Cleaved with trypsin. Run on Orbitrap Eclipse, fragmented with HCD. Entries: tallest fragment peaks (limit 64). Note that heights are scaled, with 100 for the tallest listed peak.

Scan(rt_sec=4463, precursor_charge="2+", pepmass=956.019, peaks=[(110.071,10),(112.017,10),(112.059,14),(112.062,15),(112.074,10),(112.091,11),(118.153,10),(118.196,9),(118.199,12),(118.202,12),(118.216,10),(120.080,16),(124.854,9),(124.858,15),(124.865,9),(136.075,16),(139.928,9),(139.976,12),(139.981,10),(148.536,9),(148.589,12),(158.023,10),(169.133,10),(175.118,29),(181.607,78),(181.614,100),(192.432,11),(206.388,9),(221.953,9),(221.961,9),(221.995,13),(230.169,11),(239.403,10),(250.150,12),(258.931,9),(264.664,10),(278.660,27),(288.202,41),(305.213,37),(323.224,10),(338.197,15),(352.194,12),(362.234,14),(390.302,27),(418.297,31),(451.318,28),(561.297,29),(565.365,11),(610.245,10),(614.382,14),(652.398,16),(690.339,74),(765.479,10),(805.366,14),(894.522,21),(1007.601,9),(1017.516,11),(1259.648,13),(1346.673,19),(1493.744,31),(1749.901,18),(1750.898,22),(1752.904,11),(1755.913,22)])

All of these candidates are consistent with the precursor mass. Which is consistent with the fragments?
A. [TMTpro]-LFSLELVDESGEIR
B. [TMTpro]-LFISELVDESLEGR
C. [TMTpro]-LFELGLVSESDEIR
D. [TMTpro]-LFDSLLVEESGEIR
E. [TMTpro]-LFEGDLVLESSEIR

Answer: A
b and y ion matches: 15 for A, 12 for B, 6 for C, 8 for D and 6 for E.

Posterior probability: 99%
Peaks accounted for:
  175.12 y(1)
  288.20 y(2)
  561.30 y(5)
  690.34 y(6)
  805.37 y(7)
  1017.52 y(9)
  1259.65 y(11)
  1346.67 y(12)
  1493.74 y(13)
  418.30 b(1)
  565.37 b(2)
  652.40 b(3)
  765.48 b(4)
  894.52 b(5)
  1007.60 b(6)
  390.30 a(1)
  120.08 imm(F)
  305.21 intact tag